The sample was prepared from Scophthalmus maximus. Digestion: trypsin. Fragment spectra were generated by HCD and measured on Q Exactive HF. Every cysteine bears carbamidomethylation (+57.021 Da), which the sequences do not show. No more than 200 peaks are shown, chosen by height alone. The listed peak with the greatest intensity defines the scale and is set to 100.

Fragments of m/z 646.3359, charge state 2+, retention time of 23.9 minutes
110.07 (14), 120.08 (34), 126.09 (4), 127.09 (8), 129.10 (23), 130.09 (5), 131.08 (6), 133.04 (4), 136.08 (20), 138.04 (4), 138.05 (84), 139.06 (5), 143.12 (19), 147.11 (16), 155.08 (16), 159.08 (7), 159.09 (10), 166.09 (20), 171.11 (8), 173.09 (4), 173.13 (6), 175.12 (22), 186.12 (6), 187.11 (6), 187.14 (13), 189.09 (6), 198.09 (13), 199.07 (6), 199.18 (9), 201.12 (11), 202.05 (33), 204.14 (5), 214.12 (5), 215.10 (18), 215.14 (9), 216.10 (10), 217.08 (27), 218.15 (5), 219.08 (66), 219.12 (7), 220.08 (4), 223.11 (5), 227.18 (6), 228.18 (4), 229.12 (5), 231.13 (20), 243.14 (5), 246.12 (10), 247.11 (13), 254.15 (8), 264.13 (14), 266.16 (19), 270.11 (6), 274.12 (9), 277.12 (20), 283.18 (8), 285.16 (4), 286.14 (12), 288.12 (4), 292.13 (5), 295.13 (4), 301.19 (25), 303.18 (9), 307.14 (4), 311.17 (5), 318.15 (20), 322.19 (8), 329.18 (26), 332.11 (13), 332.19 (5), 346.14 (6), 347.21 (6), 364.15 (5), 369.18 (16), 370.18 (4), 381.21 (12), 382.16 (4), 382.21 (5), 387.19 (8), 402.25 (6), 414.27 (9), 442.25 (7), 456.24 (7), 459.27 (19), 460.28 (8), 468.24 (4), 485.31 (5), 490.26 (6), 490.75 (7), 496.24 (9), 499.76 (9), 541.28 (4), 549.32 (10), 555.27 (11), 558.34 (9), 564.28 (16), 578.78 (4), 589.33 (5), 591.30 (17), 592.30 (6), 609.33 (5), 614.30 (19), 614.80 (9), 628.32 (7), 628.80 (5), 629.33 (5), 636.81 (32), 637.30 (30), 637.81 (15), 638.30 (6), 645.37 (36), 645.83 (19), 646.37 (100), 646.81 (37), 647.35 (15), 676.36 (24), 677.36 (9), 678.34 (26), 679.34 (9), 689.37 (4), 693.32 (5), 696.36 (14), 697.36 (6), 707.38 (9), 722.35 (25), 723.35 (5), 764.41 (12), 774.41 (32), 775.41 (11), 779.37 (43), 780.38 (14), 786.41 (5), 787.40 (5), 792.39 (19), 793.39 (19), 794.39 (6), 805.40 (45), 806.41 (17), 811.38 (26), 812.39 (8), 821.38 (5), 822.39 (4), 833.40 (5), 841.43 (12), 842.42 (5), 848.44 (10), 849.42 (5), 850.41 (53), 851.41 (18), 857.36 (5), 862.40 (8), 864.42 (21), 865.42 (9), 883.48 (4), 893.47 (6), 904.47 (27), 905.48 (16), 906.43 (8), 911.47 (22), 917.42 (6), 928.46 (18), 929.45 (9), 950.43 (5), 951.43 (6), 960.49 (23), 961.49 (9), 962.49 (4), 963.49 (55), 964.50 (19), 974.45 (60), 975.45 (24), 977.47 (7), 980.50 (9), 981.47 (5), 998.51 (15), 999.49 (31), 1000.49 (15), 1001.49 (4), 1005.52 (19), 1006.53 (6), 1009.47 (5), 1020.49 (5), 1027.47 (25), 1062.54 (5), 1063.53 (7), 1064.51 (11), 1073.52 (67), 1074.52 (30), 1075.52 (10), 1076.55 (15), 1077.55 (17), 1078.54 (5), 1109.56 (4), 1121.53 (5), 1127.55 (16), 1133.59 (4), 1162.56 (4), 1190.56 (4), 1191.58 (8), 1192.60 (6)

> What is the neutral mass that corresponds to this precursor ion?
It is 1290.657 Da, since (m/z − 1.00728) × 2 gives that value.

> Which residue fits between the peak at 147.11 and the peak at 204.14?
The gap amounts to 57.03; the matching residue is glycine (G) at residue mass 57.02.

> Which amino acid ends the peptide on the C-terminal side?
That is lysine (K).

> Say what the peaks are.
[(147.11, "y(1) +K"), (204.14, "y(2) +G"), (332.19, "y(3) +Q"), (490.26, "y(5) +SA"), (722.35, "y(7) +MT"), (779.37, "y(8) +G"), (850.41, "y(9) +A"), (963.49, "y(10) +I"), (1133.59, "y(12) +GI"), (159.08, "b(2) +GT"), (216.10, "b(3) +G"), (329.18, "b(4) +I"), (960.49, "b(11)"), (129.10, "y(1)-H2O"), (130.09, "y(1)-NH3"), (186.12, "y(2)-H2O"), (187.11, "y(2)-NH3"), (198.09, "b(3)-H2O"), (311.17, "b(4)-H2O"), (1127.55, "b(13)-H2O"), (131.08, "a(2)"), (301.19, "a(4)"), (723.35, "y(7) 13C"), (780.38, "y(8) 13C"), (851.41, "y(9) 13C"), (961.49, "b(11) 13C"), (964.50, "y(10) 13C")]

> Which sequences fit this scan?
- GTGIIAGMTSAQGK | secure
Likely co-fragmented peptide: VDATVESEIATR (2+, m/z 645.83): y(1) 175.12, b(2) 215.10, b(3) 286.14, y(3) 347.21, b(4) 387.19, y(5) 589.33, y(6) 676.36, y(7) 805.40, y(8) 904.47, y(9) 1005.52, y(10) 1076.55, y(11) 1191.58